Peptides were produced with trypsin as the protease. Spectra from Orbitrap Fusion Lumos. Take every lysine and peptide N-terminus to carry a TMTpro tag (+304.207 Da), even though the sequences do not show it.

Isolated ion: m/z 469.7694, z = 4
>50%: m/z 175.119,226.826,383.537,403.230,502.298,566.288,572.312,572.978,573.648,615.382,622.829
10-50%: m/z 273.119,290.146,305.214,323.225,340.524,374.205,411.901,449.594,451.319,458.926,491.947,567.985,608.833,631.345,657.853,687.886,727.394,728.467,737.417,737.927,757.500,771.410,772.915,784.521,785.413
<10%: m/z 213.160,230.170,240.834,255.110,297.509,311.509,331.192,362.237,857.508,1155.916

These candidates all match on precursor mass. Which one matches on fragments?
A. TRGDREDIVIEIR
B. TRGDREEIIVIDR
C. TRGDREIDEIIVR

B fits best.

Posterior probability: 99%
Fragment matches: 175.119 y(1) | 213.160 internal-IV | 273.119 y(2)-NH3 | 290.146 y(2) | 297.509 b(5)+++ | 305.214 cleaved tag | 340.524 b(6)+++ | 383.537 b(7)+++ | 403.230 y(3) | 458.926 b(9)+++ | 491.947 b(10)+++ | 502.298 y(4) | 566.288 b(7)-NH3++ | 567.985 b(12)+++ | 615.382 y(5) | 622.829 b(8)-NH3++ | 631.345 b(8)++ | 657.853 y(11)++ | 687.886 b(9)++ | 727.394 y(12)-NH3++ | 728.467 y(6) | 737.417 b(10)++ | 857.508 y(7)